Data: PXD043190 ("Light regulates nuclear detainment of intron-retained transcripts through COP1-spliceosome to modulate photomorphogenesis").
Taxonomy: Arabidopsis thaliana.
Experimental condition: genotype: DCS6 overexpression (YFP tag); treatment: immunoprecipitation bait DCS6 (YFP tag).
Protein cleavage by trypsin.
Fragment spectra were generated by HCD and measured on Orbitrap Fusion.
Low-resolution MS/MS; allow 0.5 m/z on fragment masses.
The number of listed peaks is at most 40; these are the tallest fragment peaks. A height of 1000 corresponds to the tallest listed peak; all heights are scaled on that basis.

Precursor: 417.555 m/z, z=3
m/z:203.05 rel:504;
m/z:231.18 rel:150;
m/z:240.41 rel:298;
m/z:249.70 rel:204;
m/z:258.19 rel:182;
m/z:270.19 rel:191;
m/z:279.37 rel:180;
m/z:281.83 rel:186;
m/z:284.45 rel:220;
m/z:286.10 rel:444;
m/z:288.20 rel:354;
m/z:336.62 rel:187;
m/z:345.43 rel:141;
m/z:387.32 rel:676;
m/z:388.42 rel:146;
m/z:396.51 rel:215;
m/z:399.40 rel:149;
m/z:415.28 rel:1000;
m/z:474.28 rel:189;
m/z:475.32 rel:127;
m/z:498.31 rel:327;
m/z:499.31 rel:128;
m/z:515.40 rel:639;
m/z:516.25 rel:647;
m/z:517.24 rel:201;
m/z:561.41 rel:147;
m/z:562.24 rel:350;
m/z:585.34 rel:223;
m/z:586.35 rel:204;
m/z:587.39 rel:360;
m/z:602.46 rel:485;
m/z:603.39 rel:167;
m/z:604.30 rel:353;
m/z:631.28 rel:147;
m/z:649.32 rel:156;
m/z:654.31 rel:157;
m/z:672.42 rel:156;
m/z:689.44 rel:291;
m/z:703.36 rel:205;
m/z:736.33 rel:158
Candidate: REEM(+15.99)SSVLRK
Certainty: 0.99
Competing matches: none
Cleavages seen: 5 of 9 | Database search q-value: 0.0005 | Order not shown by the fragments: R1-E2, V7-K10
Matched peaks: {"b(3)": 415.28, "a(3)": 387.32, "y(4)": 515.40, "y(5)": 602.46, "b(2)": 286.10, "b(4)": 562.24, "y(6)": 689.44, "y(5)-17": 585.34, "b(4)^2+": 281.83, "a(2) or y(4)^2+": 258.19, "y(5) 13C": 603.39, "b(6)": 736.33, "y(6)-17": 672.42, "b(5)": 649.32, "b(5)-18": 631.28, "y(6)^2+": 345.43}